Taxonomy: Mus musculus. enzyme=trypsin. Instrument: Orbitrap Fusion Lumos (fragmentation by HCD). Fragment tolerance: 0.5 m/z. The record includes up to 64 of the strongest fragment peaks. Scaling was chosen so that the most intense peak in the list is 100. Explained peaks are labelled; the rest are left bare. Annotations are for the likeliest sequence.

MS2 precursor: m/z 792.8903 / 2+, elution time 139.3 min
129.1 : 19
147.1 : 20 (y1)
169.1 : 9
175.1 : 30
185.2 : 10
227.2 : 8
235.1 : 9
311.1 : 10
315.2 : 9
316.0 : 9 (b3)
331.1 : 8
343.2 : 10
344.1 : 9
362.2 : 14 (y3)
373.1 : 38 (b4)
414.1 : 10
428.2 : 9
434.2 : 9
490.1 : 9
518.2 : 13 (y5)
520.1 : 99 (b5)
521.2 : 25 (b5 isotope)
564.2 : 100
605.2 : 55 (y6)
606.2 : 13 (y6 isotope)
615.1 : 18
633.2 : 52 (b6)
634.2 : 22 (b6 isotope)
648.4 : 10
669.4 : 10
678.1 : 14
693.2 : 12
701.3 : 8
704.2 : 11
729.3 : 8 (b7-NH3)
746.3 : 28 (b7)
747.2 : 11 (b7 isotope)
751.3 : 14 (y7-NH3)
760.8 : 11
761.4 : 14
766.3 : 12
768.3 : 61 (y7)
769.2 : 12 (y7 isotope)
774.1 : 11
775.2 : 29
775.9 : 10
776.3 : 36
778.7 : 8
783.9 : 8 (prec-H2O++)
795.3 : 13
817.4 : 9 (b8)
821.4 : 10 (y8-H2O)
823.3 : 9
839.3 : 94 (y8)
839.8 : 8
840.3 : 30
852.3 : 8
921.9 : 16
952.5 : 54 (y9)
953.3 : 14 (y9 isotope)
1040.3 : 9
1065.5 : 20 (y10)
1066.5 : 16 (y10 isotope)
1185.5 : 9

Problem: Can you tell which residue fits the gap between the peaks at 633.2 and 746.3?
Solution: The peaks are 113.1 apart, matching leucine or isoleucine (L/I) with residue mass 113.1.

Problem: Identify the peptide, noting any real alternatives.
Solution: [Gln->pyro-Glu]-QFGGM[Oxidation]LLAYSGVQSK [99%]

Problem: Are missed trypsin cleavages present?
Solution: It has none.